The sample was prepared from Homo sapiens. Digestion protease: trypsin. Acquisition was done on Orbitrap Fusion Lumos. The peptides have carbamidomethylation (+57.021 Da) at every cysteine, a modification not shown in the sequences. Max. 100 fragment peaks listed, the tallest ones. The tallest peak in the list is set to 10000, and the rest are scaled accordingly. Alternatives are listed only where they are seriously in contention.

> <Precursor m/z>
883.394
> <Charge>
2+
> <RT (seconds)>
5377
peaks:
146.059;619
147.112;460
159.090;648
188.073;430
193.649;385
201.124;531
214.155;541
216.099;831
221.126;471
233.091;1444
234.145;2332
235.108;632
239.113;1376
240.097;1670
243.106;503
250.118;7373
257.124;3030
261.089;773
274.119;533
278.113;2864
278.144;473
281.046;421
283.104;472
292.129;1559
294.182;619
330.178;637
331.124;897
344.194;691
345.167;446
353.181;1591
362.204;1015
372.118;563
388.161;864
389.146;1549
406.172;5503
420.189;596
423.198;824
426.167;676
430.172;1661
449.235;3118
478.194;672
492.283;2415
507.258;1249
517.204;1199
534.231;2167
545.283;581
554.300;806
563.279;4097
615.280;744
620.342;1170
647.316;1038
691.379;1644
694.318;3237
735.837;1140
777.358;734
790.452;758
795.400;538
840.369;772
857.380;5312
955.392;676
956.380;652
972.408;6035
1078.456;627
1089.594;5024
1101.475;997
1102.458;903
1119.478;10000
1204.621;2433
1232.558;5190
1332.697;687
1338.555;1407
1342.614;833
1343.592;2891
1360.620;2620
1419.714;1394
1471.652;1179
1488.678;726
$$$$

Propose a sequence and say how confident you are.
1) NYQQLFDYMNSQSK | 0.99

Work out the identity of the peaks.
- y1, 147.11
- SQ internal, 216.10
- y2, 234.15
- a2, 250.12
- QQ internal, 257.12
- b2-NH3, 261.09
- b2, 278.11
- YQ internal, 292.13
- y3-H2O, 344.19
- y3, 362.20
- b3-H2O, 388.16
- b3-NH3, 389.15
- b3, 406.17
- y7-H2O 2+, 420.19
- FDY internal, 426.17
- y4, 449.24
- y8-NH3 2+, 478.19
- b4-NH3, 517.20
- b4, 534.23
- y5, 563.28
- b5, 647.32
- y6, 694.32
- y12-H2O 2+, 735.84
- b6-NH3, 777.36
- y7, 857.38
- y8, 972.41
- y9-H2O, 1101.48
- y9-NH3, 1102.46
- y9, 1119.48
- y10, 1232.56
- y11-H2O, 1342.61
- y11-NH3, 1343.59
- y11, 1360.62
- y12-NH3, 1471.65
- y12, 1488.68
Probable co-eluting peptide: VTFSQDPTTVALCISK/2 at m/z 883.95, with b2 201.12, y4 507.26, y5 620.34, y6 691.38, y7 790.45, y10 1089.59, y11 1204.62, y13 1419.71